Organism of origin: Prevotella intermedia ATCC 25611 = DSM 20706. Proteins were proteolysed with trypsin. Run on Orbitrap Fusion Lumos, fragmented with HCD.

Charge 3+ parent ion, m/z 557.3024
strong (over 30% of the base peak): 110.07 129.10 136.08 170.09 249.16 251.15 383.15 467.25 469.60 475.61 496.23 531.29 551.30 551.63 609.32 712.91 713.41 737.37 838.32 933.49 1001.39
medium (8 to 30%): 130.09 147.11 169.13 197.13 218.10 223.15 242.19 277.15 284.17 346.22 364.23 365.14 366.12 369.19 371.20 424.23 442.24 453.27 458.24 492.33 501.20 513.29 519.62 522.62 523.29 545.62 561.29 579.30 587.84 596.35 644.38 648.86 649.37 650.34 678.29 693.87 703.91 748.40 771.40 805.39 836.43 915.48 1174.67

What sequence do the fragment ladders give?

From precursor m/z 557.3024 and charge 3+, the neutral mass comes to 1668.885 Da.

The y ions, taken from the C-terminus, build up from water plus a proton (19.018):
y1 147.11: +128.09 = K
y2 284.17: +137.06 = H
y3 371.20: +87.03 = S
y4 442.24: +71.04 = A
y5 579.30: +137.06 = H
y6 650.34: +71.04 = A
y7 737.37: +87.03 = S
y8 836.43: +99.06 = V
y9 933.49: +97.06 = P
y11 1174.67: +241.18 = a gap that may be K + L/I (this step gives no order)
Gap between the last y ion and the whole peptide (MH+): 495.22 = an unassigned stretch

b series, N-terminal end first, starting from the mass of a proton (1.007):
b? 383.15: +382.14 = an unassigned stretch
b? 496.23: +113.08 = L/I
b? 609.32: +113.09 = L/I

Across the two ladders, b 609.32 to the complement of y 933.49: 128.09 = K

Sequence with mass gaps: {382.14}LLKPVSAHASHK. Each L may be isoleucine.

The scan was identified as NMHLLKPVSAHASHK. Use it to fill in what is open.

NMH weighs 382.142, for the gap of 382.14.
The whole peptide comes to 1668.888 Da, against 1668.885 measured.

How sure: secure
Annotated peaks:
Imm-H	110.07
y1-H2O	129.10
y1-NH3	130.09
y1	147.11
int(PV-CO)	169.13
int(PV)	197.13
a2	218.10
int(HL-CO)	223.15
int(LK)	242.19
int(HL)	251.15
y2	284.17
int(HLL)	364.23
b3-H2O	365.14
b3-NH3	366.12
y7 2+	369.19
y3	371.20
b3	383.15
y4-H2O	424.23
y4	442.24
y9-H2O 2+	458.24
y9 2+	467.25
y13 3+	475.61
int(HLLK)	492.33
b4	496.23
y10 2+	531.29
prec-H2O 3+	551.30
prec-NH3 3+	551.63
y5-H2O	561.29
y5	579.30
y11 2+	587.84
b5	609.32
y12 2+	644.38
y6	650.34
b13 2+	693.87
y13-H2O 2+	703.91
y13 2+	712.91
y13 2+ isotope	713.41
y7	737.37
y8	836.43
y9-H2O	915.48
y9	933.49
y11	1174.67